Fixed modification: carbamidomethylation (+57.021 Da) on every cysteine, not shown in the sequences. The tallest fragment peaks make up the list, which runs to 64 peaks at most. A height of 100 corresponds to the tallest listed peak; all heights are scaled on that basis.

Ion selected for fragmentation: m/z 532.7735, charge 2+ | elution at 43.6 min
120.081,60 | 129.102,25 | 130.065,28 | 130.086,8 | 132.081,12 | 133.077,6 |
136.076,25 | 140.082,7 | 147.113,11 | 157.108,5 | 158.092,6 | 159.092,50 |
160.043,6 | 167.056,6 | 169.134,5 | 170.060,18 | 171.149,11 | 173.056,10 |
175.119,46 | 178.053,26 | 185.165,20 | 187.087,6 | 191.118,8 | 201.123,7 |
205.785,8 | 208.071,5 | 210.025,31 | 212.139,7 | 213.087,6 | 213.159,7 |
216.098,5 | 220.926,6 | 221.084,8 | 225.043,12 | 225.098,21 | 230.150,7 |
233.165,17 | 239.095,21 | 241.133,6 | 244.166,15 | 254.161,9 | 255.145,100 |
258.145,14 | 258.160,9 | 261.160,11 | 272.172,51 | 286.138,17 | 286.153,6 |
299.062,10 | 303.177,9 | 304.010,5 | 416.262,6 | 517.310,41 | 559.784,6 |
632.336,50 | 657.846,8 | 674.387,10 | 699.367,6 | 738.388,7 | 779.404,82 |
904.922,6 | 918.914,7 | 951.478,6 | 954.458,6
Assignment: DGLFDTIQR
Confidence in the match: 99%
Modifications: none
Elemental formula: C46H73N13O16
Calculated mass: 1063.5298 Da
Error: +2.5 ppm
Backbone bonds with an ion: 7 of 8
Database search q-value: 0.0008
Precursor neutral mass: 1063.532 Da
Fragment assignments: y6+ at 779.404, F immonium at 120.081, y5+ at 632.336, y1+ at 175.119, y4+ at 517.310, b3+ at 286.138, a3+ at 258.145, b2+ at 173.056, y2+ at 303.177, y3+ at 416.262, y1-NH3+ at 158.092, y2-NH3+ at 286.153, y1-H2O+ at 157.108

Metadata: This sample is of Homo sapiens origin. Sample conditions: material: oocyte (single cell); time: germinal vesicle stage; treatment: none (immature). Digestion of the proteins employed trypsin. Fragment spectra were generated by HCD and measured on Q Exactive HF.